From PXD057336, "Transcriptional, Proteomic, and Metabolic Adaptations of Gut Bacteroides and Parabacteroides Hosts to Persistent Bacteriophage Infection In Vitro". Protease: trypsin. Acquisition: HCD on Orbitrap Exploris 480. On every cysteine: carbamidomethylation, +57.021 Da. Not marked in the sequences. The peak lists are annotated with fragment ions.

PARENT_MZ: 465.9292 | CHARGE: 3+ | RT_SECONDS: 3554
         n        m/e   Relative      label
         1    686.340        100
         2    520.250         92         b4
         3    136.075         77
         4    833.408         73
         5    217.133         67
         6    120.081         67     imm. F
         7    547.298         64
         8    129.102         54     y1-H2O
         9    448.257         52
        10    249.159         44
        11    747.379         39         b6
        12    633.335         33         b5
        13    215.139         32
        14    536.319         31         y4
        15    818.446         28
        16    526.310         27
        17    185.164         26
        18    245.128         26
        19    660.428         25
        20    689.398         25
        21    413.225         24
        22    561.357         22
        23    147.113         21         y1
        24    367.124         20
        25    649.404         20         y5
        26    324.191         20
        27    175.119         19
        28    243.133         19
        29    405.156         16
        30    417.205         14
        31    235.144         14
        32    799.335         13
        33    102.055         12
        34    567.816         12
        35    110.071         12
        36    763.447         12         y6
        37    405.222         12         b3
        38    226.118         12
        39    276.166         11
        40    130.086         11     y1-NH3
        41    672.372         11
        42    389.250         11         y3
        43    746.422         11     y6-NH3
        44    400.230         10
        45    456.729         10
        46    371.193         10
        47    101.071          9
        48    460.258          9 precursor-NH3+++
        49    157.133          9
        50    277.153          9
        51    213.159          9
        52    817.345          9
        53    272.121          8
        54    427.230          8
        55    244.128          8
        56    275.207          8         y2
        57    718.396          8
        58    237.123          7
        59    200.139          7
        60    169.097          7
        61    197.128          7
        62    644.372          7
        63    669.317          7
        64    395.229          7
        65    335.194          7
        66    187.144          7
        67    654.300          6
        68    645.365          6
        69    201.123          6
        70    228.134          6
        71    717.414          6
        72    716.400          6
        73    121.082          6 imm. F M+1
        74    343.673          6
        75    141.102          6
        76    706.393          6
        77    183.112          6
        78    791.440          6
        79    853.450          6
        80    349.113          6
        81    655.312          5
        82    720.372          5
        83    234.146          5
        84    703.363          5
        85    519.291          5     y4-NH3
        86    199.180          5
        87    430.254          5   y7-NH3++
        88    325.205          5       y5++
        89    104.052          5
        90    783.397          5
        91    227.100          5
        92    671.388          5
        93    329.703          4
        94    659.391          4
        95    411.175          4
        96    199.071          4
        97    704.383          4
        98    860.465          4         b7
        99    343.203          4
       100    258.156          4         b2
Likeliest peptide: RTFDLNLFNKK, high
PTMs: none; Elemental formula: C64H102N18O17; Theoretical neutral mass: 1394.7670 Da; Precursor error: -0.9 ppm; Residues the ladder does not order: R1-T2